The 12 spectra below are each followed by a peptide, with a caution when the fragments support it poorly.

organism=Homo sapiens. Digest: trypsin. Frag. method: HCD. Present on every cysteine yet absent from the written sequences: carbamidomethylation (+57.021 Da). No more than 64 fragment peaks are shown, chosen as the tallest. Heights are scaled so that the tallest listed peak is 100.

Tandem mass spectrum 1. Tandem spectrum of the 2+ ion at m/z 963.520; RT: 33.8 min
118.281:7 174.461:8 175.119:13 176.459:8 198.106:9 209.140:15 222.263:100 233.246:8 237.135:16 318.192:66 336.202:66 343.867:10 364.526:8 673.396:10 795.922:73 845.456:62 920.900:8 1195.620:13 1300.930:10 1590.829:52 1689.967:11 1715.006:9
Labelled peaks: 175.12 y1, 209.14 a2, 237.14 b2, 318.19 b3-H2O, 336.20 b3, 673.40 y6, 795.92 y15²⁺, 845.46 y8, 1195.62 y11, 1590.83 y15
Match: HVVPAQVHVNGDAALKDR (high)
Matched intensity: 66%
Bonds covered: 6 of 17

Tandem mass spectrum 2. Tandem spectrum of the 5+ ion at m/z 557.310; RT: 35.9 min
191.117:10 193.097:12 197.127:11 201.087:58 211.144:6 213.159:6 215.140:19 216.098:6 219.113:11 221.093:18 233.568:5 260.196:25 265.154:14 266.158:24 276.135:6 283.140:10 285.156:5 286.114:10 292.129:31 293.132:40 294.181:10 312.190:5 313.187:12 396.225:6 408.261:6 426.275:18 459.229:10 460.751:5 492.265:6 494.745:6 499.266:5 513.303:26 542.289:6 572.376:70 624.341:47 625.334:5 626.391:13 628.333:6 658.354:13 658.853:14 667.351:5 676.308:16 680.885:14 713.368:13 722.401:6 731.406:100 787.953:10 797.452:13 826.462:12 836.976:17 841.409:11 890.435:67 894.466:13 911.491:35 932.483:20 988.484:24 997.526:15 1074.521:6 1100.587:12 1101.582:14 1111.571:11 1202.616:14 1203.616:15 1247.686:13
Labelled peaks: 201.09 b2, 260.20 y2, 285.16 internal ING, 286.11 internal NGN, 294.18 internal PIT-H2O, 312.19 internal PIT, 313.19 internal PSK, 499.27 b10²⁺, 542.29 y9-NH3²⁺, 572.38 y5, 624.34 y10²⁺, 680.89 y11²⁺, 722.40 y12-H2O²⁺, 731.41 y12²⁺, 787.95 y13²⁺, 826.46 b8, 997.53 b10, 1100.59 y9, 1101.58 y9 13C, 1111.57 b11, 1247.69 y10
Match: AEN[Deamidated]GKLVINGNPITIFQERDPSKIK (high) or AENGKLVIN[Deamidated]GNPITIFQERDPSKIK (very low)
Matched intensity: 42%
Bonds covered: 11 of 24

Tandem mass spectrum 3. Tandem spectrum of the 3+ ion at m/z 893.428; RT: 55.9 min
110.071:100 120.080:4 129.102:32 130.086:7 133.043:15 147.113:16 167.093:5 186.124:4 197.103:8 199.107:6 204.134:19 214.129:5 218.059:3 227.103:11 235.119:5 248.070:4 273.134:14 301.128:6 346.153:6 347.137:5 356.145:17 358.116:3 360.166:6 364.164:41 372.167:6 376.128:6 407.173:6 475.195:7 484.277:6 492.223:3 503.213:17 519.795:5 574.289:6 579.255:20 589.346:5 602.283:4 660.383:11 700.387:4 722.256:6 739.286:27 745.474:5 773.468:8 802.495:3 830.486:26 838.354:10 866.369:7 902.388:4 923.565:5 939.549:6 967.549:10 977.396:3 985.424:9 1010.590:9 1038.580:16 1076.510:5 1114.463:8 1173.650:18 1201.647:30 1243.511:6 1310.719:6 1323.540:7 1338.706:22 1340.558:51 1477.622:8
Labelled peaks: 110.07 imm H, 120.08 imm F, 129.10 y1-H2O, 130.09 y1-NH3, 133.04 imm C(cam), 147.11 y1, 186.12 y2-H2O, 197.10 b2-NH3, 199.11 internal PE-CO, 204.13 y2, 214.13 b2, 218.06 internal CG, 227.10 internal PE, 235.12 internal HP, 248.07 internal CS, 273.13 internal YH-CO, 301.13 internal YH, 346.15 y3-H2O, 347.14 y3-NH3, 356.15 internal PEE, 358.12 internal CSQ-H2O, 360.17 b3-NH3, 364.16 y3, 372.17 internal HAY, 376.13 internal CSQ, 407.17 internal FVC, 475.20 y4-NH3, 484.28 b9²⁺, 492.22 y4, 503.21 internal PEEF, 519.80 b10²⁺, 579.26 y5, 589.35 b5, 602.28 internal PEEFV, 660.38 b6, 722.26 y6-NH3, 739.29 y6, 745.47 a7, 773.47 b7, 802.50 a8, 830.49 b8, 838.35 y7, 939.55 a9, 967.55 b9, 985.42 y8, 1010.59 a10, 1038.58 b10, 1114.46 y9, 1173.65 a11, 1201.65 b11, 1243.51 y10, 1310.72 a12, 1323.54 y11-NH3, 1338.71 b12, 1340.56 y11, 1477.62 y12
Match: GRYLVALGHAYHPEEFVCSQCGK (very high)
Matched intensity: 95%
Bonds covered: 19 of 22

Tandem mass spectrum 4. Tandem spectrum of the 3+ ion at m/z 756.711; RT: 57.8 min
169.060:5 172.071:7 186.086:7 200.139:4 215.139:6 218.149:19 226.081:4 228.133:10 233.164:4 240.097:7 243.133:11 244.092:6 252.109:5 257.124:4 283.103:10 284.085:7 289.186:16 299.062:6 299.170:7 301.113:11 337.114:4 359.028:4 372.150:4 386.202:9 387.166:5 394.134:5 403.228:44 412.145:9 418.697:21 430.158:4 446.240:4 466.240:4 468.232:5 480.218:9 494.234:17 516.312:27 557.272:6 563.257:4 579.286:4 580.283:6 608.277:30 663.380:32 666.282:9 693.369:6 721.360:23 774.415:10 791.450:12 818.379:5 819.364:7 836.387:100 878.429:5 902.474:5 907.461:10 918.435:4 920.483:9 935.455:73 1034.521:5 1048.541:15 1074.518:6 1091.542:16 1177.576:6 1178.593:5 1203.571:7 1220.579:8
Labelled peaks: 172.07 internal GN, 186.09 internal NA, 200.14 y2-H2O, 215.14 internal IE-CO, 218.15 y2, 226.08 internal NE-H2O, 228.13 internal NI, 243.13 internal IE, 244.09 internal NE, 252.11 internal HN, 257.12 internal NAA, 283.10 internal EGN-H2O, 289.19 y3, 299.17 internal INA, 301.11 internal EGN, 372.15 internal NEQ, 386.20 y4-NH3, 403.23 y4, 418.70 b7²⁺, 430.16 internal EGNE, 446.24 internal FINA, 468.23 b8²⁺, 480.22 b4, 494.23 internal EHNI, 516.31 y5, 580.28 b10-H2O²⁺, 663.38 y6, 774.42 y7-NH3, 818.38 b7-H2O, 819.36 b7-NH3, 836.39 b7, 902.47 y8-H2O, 907.46 a8, 918.44 b8-NH3, 920.48 y8, 935.46 b8, 1034.52 y9, 1048.54 b9, 1074.52 y10-NH3, 1091.54 y10, 1177.58 b10, 1220.58 y11
Match: [Carbamyl]-LGEHNIEVLEGNEQFINAAK (very high)
Matched intensity: 77%
Bonds covered: 12 of 19

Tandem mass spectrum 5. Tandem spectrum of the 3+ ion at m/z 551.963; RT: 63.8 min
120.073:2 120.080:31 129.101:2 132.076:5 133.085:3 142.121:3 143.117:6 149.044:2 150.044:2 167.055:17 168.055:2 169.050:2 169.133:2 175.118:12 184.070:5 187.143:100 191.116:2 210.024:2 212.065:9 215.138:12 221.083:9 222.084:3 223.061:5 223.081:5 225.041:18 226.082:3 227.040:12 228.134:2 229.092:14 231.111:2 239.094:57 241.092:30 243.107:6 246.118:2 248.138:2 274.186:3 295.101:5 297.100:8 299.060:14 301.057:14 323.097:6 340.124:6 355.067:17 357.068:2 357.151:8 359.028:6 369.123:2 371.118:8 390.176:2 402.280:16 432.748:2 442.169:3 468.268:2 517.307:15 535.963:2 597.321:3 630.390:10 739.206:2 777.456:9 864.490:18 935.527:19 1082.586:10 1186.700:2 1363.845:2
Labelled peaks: 120.08 imm F, 175.12 y1, 187.14 a2, 215.14 b2, 228.13 internal LN, 229.09 internal NN, 243.11 internal NQ, 274.19 y2, 357.15 internal NNQ, 390.18 internal NQF, 402.28 y3, 432.75 y7²⁺, 468.27 y8²⁺, 517.31 y4, 597.32 y10-NH3²⁺, 630.39 y5, 777.46 y6, 864.49 y7, 935.53 y8, 1082.59 y9
Match: TLNNQFASFIDKVR selected as M+1 (high)
Matched intensity: 48%
Bonds covered: 10 of 13

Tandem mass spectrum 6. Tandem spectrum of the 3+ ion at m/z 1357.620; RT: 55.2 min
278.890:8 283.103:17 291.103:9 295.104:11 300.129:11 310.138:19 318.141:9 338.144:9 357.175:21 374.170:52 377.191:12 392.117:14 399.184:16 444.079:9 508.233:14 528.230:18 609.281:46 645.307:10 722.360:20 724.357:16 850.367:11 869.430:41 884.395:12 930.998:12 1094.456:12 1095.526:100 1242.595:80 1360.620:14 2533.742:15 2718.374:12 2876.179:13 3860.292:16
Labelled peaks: 300.13 internal GQN, 357.18 internal LQD, 374.17 internal FPE, 377.19 y3, 399.18 internal PTEA, 508.23 y4, 528.23 internal PTEAE, 609.28 y5, 722.36 y6, 869.43 y7, 1095.53 y9, 1242.60 y10
Match: SLGQNPTEAELQDMINEVDADGNGTIDFPEFLTMMAR selected as M+1 (low)

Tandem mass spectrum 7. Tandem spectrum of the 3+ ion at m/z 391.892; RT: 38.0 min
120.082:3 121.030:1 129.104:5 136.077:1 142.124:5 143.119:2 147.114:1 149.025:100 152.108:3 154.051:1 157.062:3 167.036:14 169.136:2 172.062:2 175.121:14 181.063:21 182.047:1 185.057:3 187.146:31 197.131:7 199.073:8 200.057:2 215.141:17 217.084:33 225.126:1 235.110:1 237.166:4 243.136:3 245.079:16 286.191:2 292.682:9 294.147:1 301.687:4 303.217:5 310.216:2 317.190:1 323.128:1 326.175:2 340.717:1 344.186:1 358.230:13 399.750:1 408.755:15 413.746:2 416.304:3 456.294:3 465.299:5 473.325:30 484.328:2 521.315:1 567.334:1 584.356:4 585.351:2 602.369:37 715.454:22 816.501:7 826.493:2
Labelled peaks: 175.12 y1, 237.17 y4²⁺, 286.19 y2-NH3, 292.68 y5-H2O²⁺, 301.69 y5²⁺, 303.22 y2, 326.18 internal TLE-H2O, 344.19 internal TLE, 358.23 y6²⁺, 399.75 y7-H2O²⁺, 408.76 y7²⁺, 456.29 y4-NH3, 465.30 y8²⁺, 473.33 y4, 584.36 y5-H2O, 602.37 y5, 715.45 y6, 816.50 y7
Match: [Carbamyl]-NSLTLEAVKR (high)
Matched intensity: 37%
Bonds covered: 7 of 9

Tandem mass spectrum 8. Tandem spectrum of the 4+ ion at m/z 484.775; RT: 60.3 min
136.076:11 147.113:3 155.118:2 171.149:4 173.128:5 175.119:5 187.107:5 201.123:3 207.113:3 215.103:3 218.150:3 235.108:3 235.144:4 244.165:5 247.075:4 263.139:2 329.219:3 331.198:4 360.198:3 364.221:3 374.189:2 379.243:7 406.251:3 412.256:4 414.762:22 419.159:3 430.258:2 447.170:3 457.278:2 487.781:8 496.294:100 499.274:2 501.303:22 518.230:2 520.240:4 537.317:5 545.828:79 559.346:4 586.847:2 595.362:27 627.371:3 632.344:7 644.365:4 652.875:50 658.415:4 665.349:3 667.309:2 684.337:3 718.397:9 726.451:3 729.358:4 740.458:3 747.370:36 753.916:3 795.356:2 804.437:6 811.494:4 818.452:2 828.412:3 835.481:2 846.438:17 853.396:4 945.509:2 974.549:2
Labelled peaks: 136.08 imm Y, 173.13 internal TV-CO, 175.12 y1, 187.11 internal DV-CO, 201.12 internal TV, 207.11 internal YA-CO, 215.10 internal DV, 235.11 internal YA, 235.14 internal VY-CO, 247.08 internal MD, 263.14 internal VY, 329.22 b3, 331.20 y8³⁺, 360.20 y3, 364.22 y9³⁺, 374.19 b7²⁺, 379.24 y6²⁺, 406.25 y7-NH3²⁺, 412.26 b4-H2O, 414.76 y7²⁺, 419.16 internal TAMD, 487.78 y8-NH3²⁺, 496.29 y8²⁺, 499.27 y4-NH3, 501.30 b5, 537.32 y9-NH3²⁺, 545.83 y9²⁺, 586.85 y10-NH3²⁺, 595.36 y10²⁺, 627.37 y5-NH3, 632.34 b6, 644.37 y11-NH3²⁺, 652.88 y11²⁺, 718.40 y12²⁺, 729.36 b7-H2O, 740.46 y6-NH3, 747.37 b7, 753.92 y13²⁺, 804.44 y14²⁺, 811.49 y7-NH3, 846.44 b8, 945.51 b9, 974.55 y8-NH3
Match: KTVTAMDVVYALKRQGR (very high)
Matched intensity: 89%
Bonds covered: 11 of 16

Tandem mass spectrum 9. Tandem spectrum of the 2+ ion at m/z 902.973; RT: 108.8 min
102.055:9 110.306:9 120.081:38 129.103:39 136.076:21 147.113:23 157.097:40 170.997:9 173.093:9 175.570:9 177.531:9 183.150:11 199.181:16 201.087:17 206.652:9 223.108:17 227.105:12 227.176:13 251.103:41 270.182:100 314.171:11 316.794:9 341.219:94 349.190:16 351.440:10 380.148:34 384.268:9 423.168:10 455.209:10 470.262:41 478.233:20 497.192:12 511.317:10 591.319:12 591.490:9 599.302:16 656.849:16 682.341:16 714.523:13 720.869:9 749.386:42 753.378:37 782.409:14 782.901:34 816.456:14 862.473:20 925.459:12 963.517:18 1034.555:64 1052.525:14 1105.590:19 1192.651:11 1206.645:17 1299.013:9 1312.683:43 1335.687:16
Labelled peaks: 102.06 imm E, 129.10 a1, 147.11 y1, 157.10 b1, 173.09 internal TA, 201.09 internal AE, 270.18 b2, 314.17 internal LAE, 341.22 b3, 349.19 y3, 470.26 b4, 478.23 y4, 591.32 y5, 599.30 b5, 682.34 b6-H2O, 749.39 y7, 753.38 b7-H2O, 862.47 y8, 925.46 b9-H2O, 963.52 y9, 1034.56 y10, 1105.59 y11, 1206.65 y12, 1335.69 y13
Match: [Carbamyl]-LLAEETAATISAIEAMK (very high)
Matched intensity: 58%
Bonds covered: 14 of 16

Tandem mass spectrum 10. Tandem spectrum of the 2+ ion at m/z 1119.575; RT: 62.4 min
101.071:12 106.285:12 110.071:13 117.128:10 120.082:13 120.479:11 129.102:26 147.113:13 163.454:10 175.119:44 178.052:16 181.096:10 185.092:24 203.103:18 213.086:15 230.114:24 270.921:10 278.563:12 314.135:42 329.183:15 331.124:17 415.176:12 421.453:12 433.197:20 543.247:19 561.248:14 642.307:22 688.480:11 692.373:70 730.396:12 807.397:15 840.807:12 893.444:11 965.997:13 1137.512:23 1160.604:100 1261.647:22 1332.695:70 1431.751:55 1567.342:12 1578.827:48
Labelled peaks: 101.07 imm Q, 120.08 imm F, 175.12 y1, 185.09 b2-H2O, 203.10 b2, 230.11 internal TQ, 314.14 b3-H2O, 329.18 internal TQV, 415.18 b4-H2O, 433.20 b4, 543.25 b5-H2O, 561.25 b5, 642.31 b6-H2O, 692.37 y5, 807.40 b7, 1160.60 y9, 1261.65 y10, 1332.70 y11, 1431.75 b13, 1578.83 y13
Match: TTETQVFVATPQKN[Deamidated]FLQER (high)
Matched intensity: 70%
Bonds covered: 11 of 18

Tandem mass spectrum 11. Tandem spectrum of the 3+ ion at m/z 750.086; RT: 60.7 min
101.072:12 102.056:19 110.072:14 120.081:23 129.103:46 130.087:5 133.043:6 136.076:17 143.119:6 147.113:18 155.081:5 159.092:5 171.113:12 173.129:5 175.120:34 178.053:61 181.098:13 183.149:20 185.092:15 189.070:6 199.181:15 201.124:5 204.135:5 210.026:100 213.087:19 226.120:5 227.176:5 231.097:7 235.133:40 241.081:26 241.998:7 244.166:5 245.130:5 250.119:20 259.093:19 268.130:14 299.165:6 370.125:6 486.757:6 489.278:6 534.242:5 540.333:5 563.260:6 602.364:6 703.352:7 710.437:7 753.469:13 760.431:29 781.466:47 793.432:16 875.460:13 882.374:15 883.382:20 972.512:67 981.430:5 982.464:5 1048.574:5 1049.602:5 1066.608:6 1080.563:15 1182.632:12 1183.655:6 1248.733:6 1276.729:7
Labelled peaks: 101.07 imm Q, 175.12 y1, 226.12 internal GAP, 486.76 y9²⁺, 489.28 y4, 540.33 b5, 602.36 y5, 710.44 b7, 753.47 a8, 760.43 y7, 781.47 b8, 875.46 y8, 972.51 y9, 1048.57 b11-H2O, 1066.61 b11, 1182.63 y11, 1276.73 b13
Match: RLAAQLGAPTSPIPDSAIVNTR (high)
Matched intensity: 28%
Bonds covered: 10 of 21

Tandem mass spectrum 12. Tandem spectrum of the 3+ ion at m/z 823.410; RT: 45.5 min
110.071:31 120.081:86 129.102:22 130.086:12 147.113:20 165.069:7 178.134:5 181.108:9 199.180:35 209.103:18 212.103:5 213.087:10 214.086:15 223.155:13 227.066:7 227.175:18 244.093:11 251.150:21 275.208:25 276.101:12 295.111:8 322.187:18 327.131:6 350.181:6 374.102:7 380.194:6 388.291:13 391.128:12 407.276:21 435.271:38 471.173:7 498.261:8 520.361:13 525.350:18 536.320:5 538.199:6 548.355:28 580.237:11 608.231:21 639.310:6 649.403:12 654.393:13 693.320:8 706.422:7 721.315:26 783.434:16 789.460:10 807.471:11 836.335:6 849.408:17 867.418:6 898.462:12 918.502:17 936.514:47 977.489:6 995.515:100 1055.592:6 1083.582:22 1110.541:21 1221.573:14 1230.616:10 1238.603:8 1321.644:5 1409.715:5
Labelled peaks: 110.07 imm H, 120.08 imm F, 129.10 y1-H2O, 130.09 y1-NH3, 147.11 y1, 181.11 internal AH-CO, 199.18 a2, 209.10 internal AH, 213.09 internal DP, 223.16 internal HL-CO, 227.18 b2, 244.09 internal QD, 251.15 internal HL, 275.21 y2, 276.10 internal M[Oxidation]Q, 295.11 internal FM[Oxidation], 322.19 internal LAH, 380.19 internal EHL, 388.29 y3, 391.13 internal M[Oxidation]QD, 407.28 a4, 435.27 b4, 471.17 internal PDEE, 498.26 y8²⁺, 520.36 a5, 525.35 y4, 538.20 internal FM[Oxidation]QD, 548.36 b5, 608.23 internal PDEEH, 649.40 b6, 654.39 y5, 693.32 y11²⁺, 706.42 b7, 721.32 internal PDEEHL, 783.43 y6, 789.46 b8-H2O, 807.47 b8, 898.46 y7, 918.50 b9-H2O, 936.51 b9, 995.52 y8, 1055.59 a10, 1083.58 b10, 1110.54 y9, 1221.57 y10-NH3, 1230.62 b11, 1238.60 y10, 1321.64 y11-CH4SO
Match: ILAHLTGTEFM[Oxidation]QDPDEEHLKK (very high)
Matched intensity: 89%
Bonds covered: 18 of 20